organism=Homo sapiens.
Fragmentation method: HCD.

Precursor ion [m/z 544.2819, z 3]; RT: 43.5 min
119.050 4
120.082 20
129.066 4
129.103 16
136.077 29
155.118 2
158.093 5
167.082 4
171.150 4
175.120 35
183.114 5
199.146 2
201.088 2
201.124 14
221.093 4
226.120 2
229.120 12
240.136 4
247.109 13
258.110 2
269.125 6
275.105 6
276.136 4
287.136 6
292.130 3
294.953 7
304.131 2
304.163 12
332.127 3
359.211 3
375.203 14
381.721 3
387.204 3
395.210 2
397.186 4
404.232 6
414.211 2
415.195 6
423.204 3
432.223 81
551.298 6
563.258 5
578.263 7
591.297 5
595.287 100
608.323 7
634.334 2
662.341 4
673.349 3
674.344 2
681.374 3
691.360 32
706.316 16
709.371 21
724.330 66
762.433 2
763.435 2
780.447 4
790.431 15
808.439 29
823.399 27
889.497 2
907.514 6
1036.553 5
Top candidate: KAGFFGTVVEYGAER [very high]
Formula: C75H111N19O22
Monoisotopic mass: 1629.8151 Da
Precursor mass error: +5.4 ppm
Matched intensity: 87%
Bond coverage: 11 of 14
Protein's organism: Homo sapiens
Explained peaks:
immonium F 120.08
internal AG 129.07
immonium Y 136.08
y1-NH3 158.09
internal VV-CO 171.15
y1 175.12
b2-NH3 183.11
internal VV 199.15
internal AE 201.09
internal TV 201.12
internal YG 221.09
internal VE 229.12
b3-NH3 240.14
internal GAE 258.11
internal AGF 276.14
y2-NH3 287.14
internal YGA 292.13
y2 304.16
y3 375.20
b4-NH3 387.20
b4 404.23
y4-H2O 414.21
y4-NH3 415.20
internal AGFF 423.20
y4 432.22
b5 551.30
y5-NH3 578.26
b6-NH3 591.30
y5 595.29
b6 608.32
a7 681.37
b7-H2O 691.36
y6-H2O 706.32
b7 709.37
y6 724.33
a8 780.45
b8-H2O 790.43
b8 808.44
y7 823.40
b9-H2O 889.50
b9 907.51
b10 1036.55